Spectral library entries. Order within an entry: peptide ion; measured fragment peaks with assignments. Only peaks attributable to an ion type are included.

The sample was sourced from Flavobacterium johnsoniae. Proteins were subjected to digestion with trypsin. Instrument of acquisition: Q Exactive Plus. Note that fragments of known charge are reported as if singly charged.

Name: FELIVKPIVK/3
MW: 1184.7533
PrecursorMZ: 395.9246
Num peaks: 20
183.1494 9 int(PI-CO)
199.1798 59 int(LI-CO)
211.1432 27 int(PI)
215.1383 24 int(EL-CO)
227.1748 21 int(LI)
228.1710 13 y2-H2O
228.6616 16 y4(2+)
243.1325 21 int(EL)
246.1799 30 y2
249.1226 100 a2
277.1169 77 b2
342.2426 11 y6(2+)
390.2004 31 b3
456.3173 93 y4
584.4113 36 y5
683.4786 100 y6
796.5629 90 y7
909.6458 71 y8
1020.6793 66 y9-H2O
1038.6932 70 y9
Confidence: 0.99